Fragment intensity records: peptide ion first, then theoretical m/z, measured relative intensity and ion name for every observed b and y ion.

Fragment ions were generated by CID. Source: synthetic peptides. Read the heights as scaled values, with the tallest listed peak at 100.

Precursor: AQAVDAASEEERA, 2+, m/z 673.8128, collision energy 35
200.103   10 = b2
246.156   6 = y2
271.140   27 = b3
370.208   17 = b4
375.199   10 = y3
396.180   2 = y7^2
485.235   14 = b5
489.212   3 = y9^2
504.241   24 = y4
556.273   22 = b6
574.265   10 = y11^2
627.310   34 = b7
629.289   96 = b12^2
633.284   24 = y5
638.294   12 = y12^2
714.342   8 = b8
720.316   69 = y6
791.353   55 = y7
843.384   13 = b9
862.390   36 = y8
972.427   11 = b10
977.417   100 = y9
1076.485   31 = y10
1101.469   9 = b11
1147.523   65 = y11

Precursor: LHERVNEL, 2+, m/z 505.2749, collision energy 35
251.150   43 = b2
261.145   1 = y2
375.187   13 = y3
380.193   9 = b3
439.728   100 = b7^2
448.733   86 = y7^2
474.256   4 = y4
536.294   4 = b4
630.357   9 = y5
635.362   9 = b5
749.405   10 = b6
759.400   67 = y6
878.448   4 = b7
896.458   3 = y7

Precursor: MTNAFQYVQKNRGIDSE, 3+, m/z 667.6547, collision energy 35
233.095   3 = b2
235.092   1 = y2
347.138   1 = b3
350.119   1 = y3
418.175   4 = b4
459.736   1 = y8^2
520.225   2 = y5
523.765   2 = y9^2
565.244   2 = b5
573.299   3 = y10^2
606.298   2 = b10^2
654.831   4 = y11^2
676.326   1 = y6
718.860   5 = y12^2
741.370   3 = b12^2
769.880   2 = b13^2
790.369   2 = y7
792.394   15 = y13^2
826.422   15 = b14^2
827.913   14 = y14^2
856.366   1 = b7
883.936   6 = b15^2
884.934   100 = y15^2
918.464   5 = y8
927.452   17 = b16^2
935.458   45 = y16^2

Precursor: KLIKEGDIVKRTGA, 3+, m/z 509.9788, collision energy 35
242.186   2 = b2
266.664   2 = y5^2
316.198   6 = y6^2
355.270   4 = b3
372.740   27 = y7^2
392.732   4 = b7^2
404.225   7 = y4
430.253   7 = y8^2
458.764   10 = y9^2
483.365   7 = b4
498.808   60 = b9^2
523.285   11 = y10^2
532.320   19 = y5
562.856   3 = b10^2
587.333   34 = y11^2
612.408   3 = b5
631.389   12 = y6
640.906   14 = b11^2
643.875   54 = y12^2
669.429   3 = b6
691.430   6 = b12^2
700.417   100 = y13^2
719.941   11 = b13^2
744.473   5 = y7
784.456   10 = b7
897.540   2 = b8
916.521   3 = y9
996.609   1 = b9
1045.564   2 = y10